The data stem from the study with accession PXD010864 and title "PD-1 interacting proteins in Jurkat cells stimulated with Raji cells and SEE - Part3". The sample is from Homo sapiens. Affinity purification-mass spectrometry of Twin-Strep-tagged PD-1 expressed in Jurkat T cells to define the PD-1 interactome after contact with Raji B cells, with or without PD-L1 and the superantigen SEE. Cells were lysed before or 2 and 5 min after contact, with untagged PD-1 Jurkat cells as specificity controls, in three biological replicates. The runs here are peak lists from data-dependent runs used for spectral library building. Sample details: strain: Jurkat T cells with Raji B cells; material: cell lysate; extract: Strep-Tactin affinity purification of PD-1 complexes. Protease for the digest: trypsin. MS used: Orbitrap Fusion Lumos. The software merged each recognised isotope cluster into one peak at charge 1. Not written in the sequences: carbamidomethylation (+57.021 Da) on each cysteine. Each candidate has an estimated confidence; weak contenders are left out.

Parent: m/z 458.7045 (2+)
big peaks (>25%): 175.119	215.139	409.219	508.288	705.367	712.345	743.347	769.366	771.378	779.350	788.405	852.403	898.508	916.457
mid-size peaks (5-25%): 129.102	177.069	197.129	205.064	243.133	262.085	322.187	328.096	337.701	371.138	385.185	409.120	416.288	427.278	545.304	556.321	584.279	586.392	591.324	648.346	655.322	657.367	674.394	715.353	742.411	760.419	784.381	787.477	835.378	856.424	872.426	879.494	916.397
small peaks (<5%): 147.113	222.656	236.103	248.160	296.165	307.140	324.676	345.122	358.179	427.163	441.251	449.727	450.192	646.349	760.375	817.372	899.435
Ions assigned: y1+ +R (175.119), y2+ +F (322.187), y3+ +S (409.219), y4+ +V (508.288), y5+ +M(ox) (655.322), y6+ +G (712.345), y7+ +G (769.366), y7++ (385.185), b2+ +M(ox)G (205.064), b3+ +G (262.085), b4+ +M(ox) (409.120), y5-CH4SO+ (591.324), y6-CH4SO+ (648.346), y7-CH4SO+ (705.367), b4-CH4SO+ (345.122), a2+ (177.069), precursor-NH3++ (450.192), precursor+ (916.397)
Rank 1: M(ox)GGM(ox)VSFR
Est. probability: 99%
Modified residues: oxidation on M1 and oxidation on M4
Chemical formula: C37H61N11O12S2
Error: +0.2 ppm
Bonds covered: 7 of 7
Organism: Homo sapiens
Precursor neutral mass: 915.394 Da
Order not shown by the fragments: none